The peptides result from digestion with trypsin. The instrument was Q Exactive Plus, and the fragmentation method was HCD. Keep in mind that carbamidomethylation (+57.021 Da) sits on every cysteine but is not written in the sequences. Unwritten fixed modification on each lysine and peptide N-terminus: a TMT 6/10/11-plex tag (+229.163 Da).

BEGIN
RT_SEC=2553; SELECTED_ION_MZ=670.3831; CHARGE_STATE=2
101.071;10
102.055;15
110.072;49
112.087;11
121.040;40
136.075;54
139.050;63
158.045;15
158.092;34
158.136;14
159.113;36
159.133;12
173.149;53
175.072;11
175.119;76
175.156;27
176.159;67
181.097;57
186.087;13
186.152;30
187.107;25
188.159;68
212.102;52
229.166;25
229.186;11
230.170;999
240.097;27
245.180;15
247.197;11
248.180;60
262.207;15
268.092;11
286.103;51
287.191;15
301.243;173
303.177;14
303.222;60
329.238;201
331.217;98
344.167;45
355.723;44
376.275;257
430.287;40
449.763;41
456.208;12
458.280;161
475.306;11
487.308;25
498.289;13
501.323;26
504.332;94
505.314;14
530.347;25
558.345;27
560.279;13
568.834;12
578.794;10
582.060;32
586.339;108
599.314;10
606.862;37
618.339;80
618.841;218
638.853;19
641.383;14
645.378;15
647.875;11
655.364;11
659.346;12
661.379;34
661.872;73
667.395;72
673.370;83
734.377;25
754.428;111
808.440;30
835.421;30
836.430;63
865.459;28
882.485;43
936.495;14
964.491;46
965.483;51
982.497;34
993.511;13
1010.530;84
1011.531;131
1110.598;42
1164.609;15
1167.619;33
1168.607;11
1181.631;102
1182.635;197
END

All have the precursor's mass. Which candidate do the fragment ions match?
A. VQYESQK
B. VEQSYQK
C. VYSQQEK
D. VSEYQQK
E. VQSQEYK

B, which is VEQSYQK. b and y ions matched to peaks: 6 for A, 12 for B, 5 for C, 6 for D and 4 for E.

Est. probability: 99%
Peak assignments: 101.07 Q immonium, 102.06 E immonium, 136.08 Y immonium, 230.17 whole tag, 301.24 a1, 329.24 b1, 376.28 y1, 430.29 a2, 458.28 b2, 487.31 y2-NH3, 504.33 y2, 558.35 a3, 586.34 b3, 645.38 a4, 655.36 b4-H2O, 661.38 parent-H2O(2+), 661.87 parent-NH3(2+), 667.40 y3, 673.37 b4, 754.43 y4, 808.44 a5, 836.43 b5, 865.46 y5-NH3, 882.49 y5, 936.50 a6, 964.49 b6, 993.51 y6-H2O, 1011.53 y6